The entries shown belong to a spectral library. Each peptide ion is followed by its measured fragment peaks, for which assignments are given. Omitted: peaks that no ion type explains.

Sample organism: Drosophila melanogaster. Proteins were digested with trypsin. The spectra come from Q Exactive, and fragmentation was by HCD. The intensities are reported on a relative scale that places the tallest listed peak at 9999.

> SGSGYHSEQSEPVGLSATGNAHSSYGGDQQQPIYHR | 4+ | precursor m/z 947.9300
peak_mz=312.178 abundance=2189 assignment=y(2);
peak_mz=314.134 abundance=798 assignment=internal SEP;
peak_mz=343.191 abundance=1033 assignment=y(5)^2+;
peak_mz=367.233 abundance=842 assignment=internal PVGL;
peak_mz=467.189 abundance=905 assignment=b(9)^2+;
peak_mz=475.245 abundance=1715 assignment=y(3);
peak_mz=561.242 abundance=1053 assignment=a(6);
peak_mz=575.228 abundance=913 assignment=b(11)^2+;
peak_mz=588.334 abundance=963 assignment=y(4);
peak_mz=589.243 abundance=2056 assignment=b(6);
peak_mz=623.754 abundance=1675 assignment=b(12)^2+;
peak_mz=676.266 abundance=976 assignment=b(7);
peak_mz=685.375 abundance=9999 assignment=y(5);
peak_mz=701.801 abundance=984 assignment=b(14)^2+;
peak_mz=805.308 abundance=1938 assignment=b(8);
peak_mz=813.434 abundance=1995 assignment=y(6);
peak_mz=933.373 abundance=3266 assignment=b(9);
peak_mz=1002.393 abundance=1563 assignment=b(10)-H2O;
peak_mz=1007.951 abundance=988 assignment=y(18)^2+;
peak_mz=1008.461 abundance=1421 assignment=y(18)^2+ M+1;
peak_mz=1058.481 abundance=2729 assignment=y(19)^2+;
peak_mz=1069.555 abundance=1349 assignment=y(8);
peak_mz=1094.006 abundance=1829 assignment=y(20)^2+;
peak_mz=1129.010 abundance=2001 assignment=y(21)-NH3^2+;
peak_mz=1131.440 abundance=2906 assignment=b(11)-H2O;
peak_mz=1137.518 abundance=4888 assignment=y(21)^2+;
peak_mz=1149.442 abundance=9873 assignment=b(11);
peak_mz=1214.060 abundance=1962 assignment=y(23)-NH3^2+;
peak_mz=1222.576 abundance=4711 assignment=y(23)^2+;
peak_mz=1320.630 abundance=2940 assignment=y(25)^2+;
peak_mz=1402.577 abundance=2061 assignment=b(14);
peak_mz=1548.704 abundance=1186 assignment=y(13);
peak_mz=1635.735 abundance=2475 assignment=y(14)
Posterior probability: 0.99

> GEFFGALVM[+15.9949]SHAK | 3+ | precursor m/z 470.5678
peak_mz=101.071 abundance=219 assignment=internal GA-CO;
peak_mz=102.055 abundance=753 assignment=immonium E;
peak_mz=110.071 abundance=337 assignment=immonium H;
peak_mz=120.081 abundance=9999 assignment=immonium F;
peak_mz=129.066 abundance=157 assignment=internal GA;
peak_mz=129.102 abundance=297 assignment=y(1)-H2O;
peak_mz=130.086 abundance=214 assignment=y(1)-NH3;
peak_mz=147.113 abundance=328 assignment=y(1);
peak_mz=159.076 abundance=2306 assignment=a(2);
peak_mz=177.102 abundance=424 assignment=internal FG-CO;
peak_mz=185.165 abundance=356 assignment=internal LV-CO;
peak_mz=187.071 abundance=1318 assignment=b(2);
peak_mz=200.139 abundance=213 assignment=y(2)-H2O;
peak_mz=205.097 abundance=1070 assignment=internal FG;
peak_mz=213.159 abundance=159 assignment=internal LV;
peak_mz=218.150 abundance=332 assignment=y(2);
peak_mz=225.098 abundance=171 assignment=internal SH;
peak_mz=242.149 abundance=458 assignment=internal GAL;
peak_mz=276.134 abundance=810 assignment=internal FGA;
peak_mz=295.144 abundance=433 assignment=y(5)^2+;
peak_mz=296.136 abundance=143 assignment=internal SHA;
peak_mz=334.139 abundance=248 assignment=b(3);
peak_mz=344.676 abundance=156 assignment=y(6)^2+;
peak_mz=352.165 abundance=623 assignment=internal FFG;
peak_mz=355.208 abundance=496 assignment=y(3);
peak_mz=389.220 abundance=157 assignment=internal FGAL;
peak_mz=401.217 abundance=347 assignment=y(7)^2+;
peak_mz=436.736 abundance=151 assignment=y(8)^2+;
peak_mz=442.240 abundance=651 assignment=y(4);
peak_mz=465.246 abundance=308 assignment=y(9)^2+;
peak_mz=525.278 abundance=788 assignment=y(5)-CH4SO;
peak_mz=589.275 abundance=1155 assignment=y(5);
peak_mz=591.260 abundance=175 assignment=b(6)-H2O;
peak_mz=624.346 abundance=892 assignment=y(6)-CH4SO;
peak_mz=688.344 abundance=1240 assignment=y(6);
peak_mz=737.430 abundance=430 assignment=y(7)-CH4SO;
peak_mz=801.426 abundance=576 assignment=y(7);
peak_mz=865.489 abundance=796 assignment=y(9)-CH4SO;
peak_mz=872.465 abundance=150 assignment=y(8);
peak_mz=929.487 abundance=745 assignment=y(9)
Posterior probability: 0.99

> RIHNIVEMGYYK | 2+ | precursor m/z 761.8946
peak_mz=110.071 abundance=2146 assignment=immonium H;
peak_mz=129.102 abundance=3559 assignment=y(1)-H2O;
peak_mz=130.086 abundance=2854 assignment=y(1)-NH3;
peak_mz=136.076 abundance=9999 assignment=immonium Y;
peak_mz=147.113 abundance=4736 assignment=y(1);
peak_mz=292.165 abundance=842 assignment=y(2)-H2O;
peak_mz=310.175 abundance=6118 assignment=y(2);
peak_mz=431.747 abundance=2610 assignment=b(7)^2+;
peak_mz=497.264 abundance=873 assignment=b(8)^2+;
peak_mz=521.292 abundance=718 assignment=b(4);
peak_mz=525.777 abundance=2408 assignment=b(9)^2+;
peak_mz=634.375 abundance=1393 assignment=b(5);
peak_mz=661.292 abundance=1205 assignment=y(5);
peak_mz=733.443 abundance=1769 assignment=b(6);
peak_mz=753.380 abundance=1231 assignment=p-NH3^2+;
peak_mz=790.350 abundance=825 assignment=y(6);
peak_mz=862.496 abundance=2876 assignment=b(7);
peak_mz=889.408 abundance=882 assignment=y(7);
peak_mz=993.517 abundance=1315 assignment=b(8);
peak_mz=1050.551 abundance=3938 assignment=b(9);
peak_mz=1185.619 abundance=3454 assignment=a(10);
peak_mz=1213.611 abundance=3654 assignment=b(10);
peak_mz=1348.657 abundance=1649 assignment=y(11)-H2O;
peak_mz=1376.652 abundance=897 assignment=b(11)
Posterior probability: 0.99

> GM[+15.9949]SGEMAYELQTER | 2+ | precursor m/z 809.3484
peak_mz=136.075 abundance=1009 assignment=immonium Y;
peak_mz=145.060 abundance=511 assignment=internal SG;
peak_mz=175.119 abundance=2724 assignment=y(1);
peak_mz=187.071 abundance=510 assignment=internal GE;
peak_mz=205.064 abundance=2300 assignment=b(2);
peak_mz=228.097 abundance=1220 assignment=b(3)-CH4SO;
peak_mz=235.075 abundance=507 assignment=internal M[+15.9949]S;
peak_mz=292.097 abundance=1207 assignment=b(3);
peak_mz=304.163 abundance=751 assignment=y(2);
peak_mz=349.118 abundance=492 assignment=b(4);
peak_mz=405.210 abundance=2220 assignment=y(3);
peak_mz=460.151 abundance=956 assignment=b(5)-H2O;
peak_mz=533.269 abundance=1955 assignment=y(4);
peak_mz=545.202 abundance=549 assignment=b(6)-CH4SO;
peak_mz=591.192 abundance=480 assignment=b(6)-H2O;
peak_mz=646.352 abundance=4685 assignment=y(5);
peak_mz=775.396 abundance=4746 assignment=y(6);
peak_mz=938.456 abundance=9999 assignment=y(7);
peak_mz=1009.495 abundance=9691 assignment=y(8);
peak_mz=1123.507 abundance=472 assignment=y(9)-NH3;
peak_mz=1140.536 abundance=7948 assignment=y(9);
peak_mz=1269.584 abundance=1769 assignment=y(10);
peak_mz=1326.602 abundance=2951 assignment=y(11);
peak_mz=1395.615 abundance=563 assignment=y(12)-H2O;
peak_mz=1413.635 abundance=5429 assignment=y(12)
Posterior probability: 0.99

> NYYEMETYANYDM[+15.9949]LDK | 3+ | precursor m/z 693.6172
peak_mz=147.113 abundance=989 assignment=y(1);
peak_mz=237.123 abundance=2106 assignment=internal TY-CO;
peak_mz=250.118 abundance=9999 assignment=a(2);
peak_mz=261.089 abundance=2080 assignment=b(2)-NH3;
peak_mz=262.139 abundance=2785 assignment=y(2);
peak_mz=263.068 abundance=1133 assignment=internal DM[+15.9949];
peak_mz=265.118 abundance=2334 assignment=internal TY;
peak_mz=278.113 abundance=3996 assignment=b(2);
peak_mz=293.113 abundance=3989 assignment=internal YE;
peak_mz=299.138 abundance=814 assignment=internal YY-CO;
peak_mz=327.133 abundance=712 assignment=internal YY;
peak_mz=344.126 abundance=1426 assignment=internal MET-H2O;
peak_mz=362.135 abundance=1246 assignment=internal MET;
peak_mz=375.223 abundance=1749 assignment=y(3);
peak_mz=376.152 abundance=1135 assignment=internal DM[+15.9949]L;
peak_mz=424.153 abundance=1742 assignment=b(3)-NH3;
peak_mz=426.132 abundance=845 assignment=internal YDM[+15.9949];
peak_mz=441.177 abundance=4211 assignment=b(3);
peak_mz=456.175 abundance=1038 assignment=internal YYE;
peak_mz=458.261 abundance=2452 assignment=y(4)-CH4SO;
peak_mz=491.179 abundance=777 assignment=internal EMET;
peak_mz=522.260 abundance=2093 assignment=y(4);
peak_mz=553.194 abundance=1444 assignment=b(4)-NH3;
peak_mz=570.218 abundance=2766 assignment=b(4);
peak_mz=573.287 abundance=2337 assignment=y(5)-CH4SO;
peak_mz=637.289 abundance=3877 assignment=y(5);
peak_mz=701.259 abundance=823 assignment=b(5);
peak_mz=736.351 abundance=2734 assignment=y(6)-CH4SO;
peak_mz=800.348 abundance=3755 assignment=y(6);
peak_mz=830.304 abundance=812 assignment=b(6);
peak_mz=850.394 abundance=4221 assignment=y(7)-CH4SO;
peak_mz=897.367 abundance=1351 assignment=y(7)-NH3;
peak_mz=913.335 abundance=998 assignment=b(7)-H2O;
peak_mz=914.390 abundance=4990 assignment=y(7);
peak_mz=921.429 abundance=4060 assignment=y(8)-CH4SO;
peak_mz=931.349 abundance=793 assignment=b(7);
peak_mz=968.398 abundance=1032 assignment=y(8)-NH3;
peak_mz=985.429 abundance=4148 assignment=y(8);
peak_mz=1084.490 abundance=1180 assignment=y(9)-CH4SO;
peak_mz=1148.490 abundance=1119 assignment=y(9);
peak_mz=1185.538 abundance=882 assignment=y(10)-CH4SO;
peak_mz=1249.537 abundance=729 assignment=y(10)
Posterior probability: 0.99